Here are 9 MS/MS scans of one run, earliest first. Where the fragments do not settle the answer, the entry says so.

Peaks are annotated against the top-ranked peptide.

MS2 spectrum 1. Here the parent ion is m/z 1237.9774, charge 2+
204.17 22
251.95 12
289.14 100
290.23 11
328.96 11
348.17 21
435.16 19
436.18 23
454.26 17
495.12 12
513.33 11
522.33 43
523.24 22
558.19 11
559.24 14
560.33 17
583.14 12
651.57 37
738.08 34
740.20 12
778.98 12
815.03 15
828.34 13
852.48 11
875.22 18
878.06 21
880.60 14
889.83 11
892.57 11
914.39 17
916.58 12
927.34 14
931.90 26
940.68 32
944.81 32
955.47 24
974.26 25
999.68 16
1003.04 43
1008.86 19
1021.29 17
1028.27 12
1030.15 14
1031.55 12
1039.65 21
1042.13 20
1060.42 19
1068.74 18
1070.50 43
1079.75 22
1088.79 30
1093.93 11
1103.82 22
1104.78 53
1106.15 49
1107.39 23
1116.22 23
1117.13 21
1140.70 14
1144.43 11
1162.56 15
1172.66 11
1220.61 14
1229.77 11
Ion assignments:
y2+	204.17
y4+	348.17
y5+	435.16
y6+	522.33
y9+	852.48
y10+	955.47
y11+	1070.50
y20++	1003.04
b8+	558.19
b7-NH3+	454.26
Likeliest peptide: GGGAGGNSDSDNLDSTDCNSESSSGGK
Match probability: 90%
Protein match: Ankyrin repeat and KH domain-containing protein 1 (ANKHD1, Q8IWZ3)

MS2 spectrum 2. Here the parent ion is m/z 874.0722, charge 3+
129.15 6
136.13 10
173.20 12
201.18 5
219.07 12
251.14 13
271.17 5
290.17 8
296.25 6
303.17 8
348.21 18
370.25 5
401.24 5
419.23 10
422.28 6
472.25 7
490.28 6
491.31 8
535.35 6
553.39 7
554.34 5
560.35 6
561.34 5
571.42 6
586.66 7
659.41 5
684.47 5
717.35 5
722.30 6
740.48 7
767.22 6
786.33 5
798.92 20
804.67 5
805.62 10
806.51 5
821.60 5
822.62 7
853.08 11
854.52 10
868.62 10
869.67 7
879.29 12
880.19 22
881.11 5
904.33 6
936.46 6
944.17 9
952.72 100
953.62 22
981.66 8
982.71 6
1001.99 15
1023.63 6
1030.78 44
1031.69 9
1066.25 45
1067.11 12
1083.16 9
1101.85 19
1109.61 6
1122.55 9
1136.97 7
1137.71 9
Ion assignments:
y4+	491.31
y7+	821.60
y8+	936.46
y10+	1122.55
y13++	740.48
y15++	854.52
y17++	952.72
y18++	1001.99
y19++	1030.78
y20++	1066.25
y21++	1101.85
y22++	1136.97
b2+	201.18
b3+	348.21
b4+	419.23
b5+	490.28
b8+	717.35
b12++	571.42
y1-H2O+	129.15
b4-H2O+	401.24
b5-H2O+	472.25
a2+	173.20
Imm-Y	136.13
Likeliest peptide: SIM[+15.9949]AAAGVPVVEGYHGEDQSDQCLK
Match probability: 90%
Protein match: Methylcrotonoyl-CoA carboxylase subunit alpha, mitochondrial (MCCC1, Q96RQ3)

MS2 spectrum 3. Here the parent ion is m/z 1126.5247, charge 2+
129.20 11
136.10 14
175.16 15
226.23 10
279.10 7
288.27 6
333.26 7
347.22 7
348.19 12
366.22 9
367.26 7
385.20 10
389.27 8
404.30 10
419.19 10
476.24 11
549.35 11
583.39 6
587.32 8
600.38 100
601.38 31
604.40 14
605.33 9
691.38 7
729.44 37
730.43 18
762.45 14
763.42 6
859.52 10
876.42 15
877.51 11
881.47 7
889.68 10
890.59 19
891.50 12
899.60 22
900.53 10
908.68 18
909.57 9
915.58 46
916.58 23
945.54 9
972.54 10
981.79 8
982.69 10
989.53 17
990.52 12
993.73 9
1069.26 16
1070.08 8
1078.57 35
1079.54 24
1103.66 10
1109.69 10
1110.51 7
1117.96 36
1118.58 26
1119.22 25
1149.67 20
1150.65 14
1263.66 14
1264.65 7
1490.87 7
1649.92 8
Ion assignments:
y1+	175.16
y2+	288.27
y3+	389.27
y5+	600.38
y6+	729.44
y7+	915.58
y8+	1078.57
y9+	1149.67
y10+	1263.66
y12+	1490.87
y18++	1069.26
b3+	347.22
b4+	476.24
b5+	604.40
b6+	691.38
b7+	762.45
b8+	876.42
b9+	989.53
b10+	1103.66
y5-NH3+	583.39
b2-H2O+	226.23
b5-NH3+	587.32
b8-NH3+	859.52
b9-NH3+	972.54
prec-H2O++	1117.96
Imm-Y	136.10
y5+ iso1	601.38
y6+ iso1	730.43
b7+ iso1	763.42
y7+ iso1	916.58
b9+ iso1	990.52
y8+ iso1	1079.54
y9+ iso1	1150.65
y10+ iso1	1264.65
Likeliest peptide: DKCEQSANINAYWEPNTLR
Match probability: 45%
Not ruled out: DKCEQSANLNAYWEPNTLR, 45%

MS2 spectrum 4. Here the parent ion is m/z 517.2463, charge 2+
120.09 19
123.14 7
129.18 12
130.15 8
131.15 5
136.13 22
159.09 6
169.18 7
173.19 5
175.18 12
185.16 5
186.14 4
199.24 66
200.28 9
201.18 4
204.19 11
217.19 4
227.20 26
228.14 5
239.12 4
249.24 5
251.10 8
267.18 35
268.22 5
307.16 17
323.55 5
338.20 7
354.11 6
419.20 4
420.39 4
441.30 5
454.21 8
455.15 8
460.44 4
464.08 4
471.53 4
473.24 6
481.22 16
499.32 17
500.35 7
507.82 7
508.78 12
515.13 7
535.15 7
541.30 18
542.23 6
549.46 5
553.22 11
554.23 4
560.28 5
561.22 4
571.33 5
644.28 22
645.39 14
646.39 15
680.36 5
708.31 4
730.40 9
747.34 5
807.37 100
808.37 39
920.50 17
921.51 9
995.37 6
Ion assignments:
y2+	204.19
y3+	307.16
y4+	454.21
y5+	541.30
y6+	644.28
y7+	807.37
y8+	920.50
b2+	227.20
y1-H2O+	129.18
a2+	199.24
Imm-F	120.09
Imm-Y	136.13
y5+ iso1	542.23
y7+ iso1	808.37
y8+ iso1	921.51
Likeliest peptide: LLYCSFCGK
Match probability: 90%

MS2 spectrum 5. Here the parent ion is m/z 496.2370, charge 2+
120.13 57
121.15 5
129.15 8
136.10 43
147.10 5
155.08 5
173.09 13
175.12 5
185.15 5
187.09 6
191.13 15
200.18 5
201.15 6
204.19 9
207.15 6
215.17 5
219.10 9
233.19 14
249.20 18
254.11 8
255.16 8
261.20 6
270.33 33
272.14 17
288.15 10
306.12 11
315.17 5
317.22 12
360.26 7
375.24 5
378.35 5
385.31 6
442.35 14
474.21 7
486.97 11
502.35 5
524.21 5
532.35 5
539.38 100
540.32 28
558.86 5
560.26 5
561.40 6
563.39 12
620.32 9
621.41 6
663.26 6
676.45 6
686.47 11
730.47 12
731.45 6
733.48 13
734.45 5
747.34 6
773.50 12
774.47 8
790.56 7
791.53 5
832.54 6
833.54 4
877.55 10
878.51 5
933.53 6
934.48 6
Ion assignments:
y1+	175.12
y2+	272.14
y3+	385.31
y4+	442.35
y5+	539.38
y5++	270.33
y6+	686.47
y7+	773.50
b2+	219.10
b3+	306.12
b2-H2O+	201.15
b3-H2O+	288.15
a2+	191.13
Imm-F	120.13
y5+ iso1	540.32
Likeliest peptide: DCSFPGLPR
Match probability: 90%
Protein match: E3 ubiquitin ligase TRAF3IP2 (TRAF3IP2, O43734)

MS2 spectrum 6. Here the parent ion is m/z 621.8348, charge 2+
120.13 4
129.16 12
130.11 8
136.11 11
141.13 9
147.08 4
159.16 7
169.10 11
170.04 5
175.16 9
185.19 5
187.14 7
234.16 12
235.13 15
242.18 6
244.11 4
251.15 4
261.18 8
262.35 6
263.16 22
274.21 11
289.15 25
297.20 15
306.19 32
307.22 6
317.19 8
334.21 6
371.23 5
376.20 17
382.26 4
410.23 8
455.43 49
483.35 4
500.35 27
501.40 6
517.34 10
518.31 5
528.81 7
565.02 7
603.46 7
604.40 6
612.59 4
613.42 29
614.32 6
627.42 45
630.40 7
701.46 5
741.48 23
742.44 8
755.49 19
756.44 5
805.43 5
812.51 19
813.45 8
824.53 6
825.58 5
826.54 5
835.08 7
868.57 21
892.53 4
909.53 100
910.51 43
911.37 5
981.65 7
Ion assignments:
y1+	175.16
y2+	274.21
y4+	500.35
y5+	613.42
y6+	741.48
y6++	371.23
y7+	812.51
y8+	909.53
y8++	455.43
y9++	528.81
b2+	334.21
b5+	630.40
y4-NH3+	483.35
y8-NH3+	892.53
b2-NH3+	317.19
a2+	306.19
Imm-F	120.13
y4+ iso1	501.40
y5+ iso1	614.32
y6+ iso1	742.44
y7+ iso1	813.45
y8+ iso1	910.51
Likeliest peptide: WFPAQLPEVR
Match probability: 99%
Precursor error: -0.5 ppm

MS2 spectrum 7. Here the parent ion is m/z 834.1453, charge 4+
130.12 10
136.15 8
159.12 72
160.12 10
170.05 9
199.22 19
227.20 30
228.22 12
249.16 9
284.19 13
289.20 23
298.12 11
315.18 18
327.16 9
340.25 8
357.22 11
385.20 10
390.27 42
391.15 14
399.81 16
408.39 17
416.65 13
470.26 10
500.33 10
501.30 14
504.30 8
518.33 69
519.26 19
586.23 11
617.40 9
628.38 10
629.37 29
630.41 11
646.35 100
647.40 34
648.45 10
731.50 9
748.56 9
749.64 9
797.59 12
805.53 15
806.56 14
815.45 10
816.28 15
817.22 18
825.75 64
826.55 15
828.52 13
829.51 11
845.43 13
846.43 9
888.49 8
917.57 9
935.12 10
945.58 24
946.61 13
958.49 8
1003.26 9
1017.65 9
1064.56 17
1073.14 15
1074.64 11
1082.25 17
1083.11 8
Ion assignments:
y3+	289.20
y4+	390.27
y5+	518.33
y6+	646.35
y8+	945.58
y9+	1074.64
b2+	227.20
b4+	470.26
b5+	617.40
b6+	731.50
b7+	845.43
b17++	1003.26
y5-H2O+	500.33
y5-NH3+	501.30
y6-H2O+	628.38
y7-NH3+	815.45
a2+	199.22
b19-H2O++ or y19-H2O++	1073.14
y19++ or b19++	1082.25
Imm-Y	136.15
Imm-W	159.12
y4+ iso1	391.15
y5+ iso1	519.26
y6+ iso1	647.40
b7+ iso1	846.43
y8+ iso1	946.61
Likeliest peptide: LLDQFNNPDNPYAHYTTTGPEIWQQTGGR
Match probability: 99%
Precursor error: +1.0 ppm

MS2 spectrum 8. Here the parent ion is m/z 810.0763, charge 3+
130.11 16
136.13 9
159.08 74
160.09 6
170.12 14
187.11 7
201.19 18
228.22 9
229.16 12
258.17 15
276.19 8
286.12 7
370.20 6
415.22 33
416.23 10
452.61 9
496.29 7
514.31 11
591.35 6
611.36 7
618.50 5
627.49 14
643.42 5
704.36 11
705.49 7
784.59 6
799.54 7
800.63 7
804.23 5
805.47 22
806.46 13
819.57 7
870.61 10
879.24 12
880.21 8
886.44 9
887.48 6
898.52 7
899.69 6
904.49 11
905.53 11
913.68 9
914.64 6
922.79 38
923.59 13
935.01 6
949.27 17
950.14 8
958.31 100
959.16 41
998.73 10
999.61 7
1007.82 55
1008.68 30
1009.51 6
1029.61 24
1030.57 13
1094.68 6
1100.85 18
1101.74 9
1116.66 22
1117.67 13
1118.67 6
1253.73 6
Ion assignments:
y2+	276.19
y5+	591.35
y6+	704.36
y7+	819.57
y9+	1029.61
y10+	1116.66
y11+	1253.73
y11++	627.49
y16++	879.24
y17++	922.79
y18++	958.31
y19++	1007.82
y20++	1100.85
b2+	229.16
b3+	415.22
b4+	514.31
b15++	805.47
y2-H2O+	258.17
y11-H2O++	618.50
y17-H2O++	913.68
y19-H2O++	998.73
b4-H2O+	496.29
a2+	201.19
prec-H2O+++	804.23
Imm-W	159.08
b3+ iso1	416.23
y9+ iso1	1030.57
y10+ iso1	1117.67
Likeliest peptide: DLWVASSCSLLHSPIDLSVETR
Match probability: 90%

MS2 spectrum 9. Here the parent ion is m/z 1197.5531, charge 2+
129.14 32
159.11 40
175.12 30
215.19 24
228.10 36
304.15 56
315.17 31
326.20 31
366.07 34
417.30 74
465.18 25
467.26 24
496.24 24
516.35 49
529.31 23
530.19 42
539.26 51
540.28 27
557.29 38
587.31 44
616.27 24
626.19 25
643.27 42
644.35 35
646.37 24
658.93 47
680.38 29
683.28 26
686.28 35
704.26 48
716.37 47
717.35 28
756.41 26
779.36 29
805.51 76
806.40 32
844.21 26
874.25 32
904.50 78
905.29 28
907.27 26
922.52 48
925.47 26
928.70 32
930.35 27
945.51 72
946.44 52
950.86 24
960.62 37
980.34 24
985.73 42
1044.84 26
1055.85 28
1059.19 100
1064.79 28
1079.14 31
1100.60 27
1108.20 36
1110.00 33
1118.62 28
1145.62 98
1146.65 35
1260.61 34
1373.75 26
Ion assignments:
y1+	175.12
y2+	304.15
y3+	417.30
y4+	516.35
y5+	587.31
y6+	716.37
y8+	945.51
y10+	1145.62
y11+	1260.61
y12+	1373.75
b5+	557.29
b6+	704.26
b8+	922.52
b5-H2O+	539.26
b6-H2O+	686.28
a2+	215.19
a5+	529.31
a7+	779.36
Imm-W	159.11
y6+ iso1	717.35
y8+ iso1	946.44
y10+ iso1	1146.65
Likeliest peptide: ELAGWM[+15.9949]CDVLDSINDEAVIER
Match probability: 90%

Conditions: Protease for the digest: trypsin. How were the spectra acquired? On Orbitrap Fusion, using HCD. Fragments were measured at unit resolution, so match them within 0.5 m/z.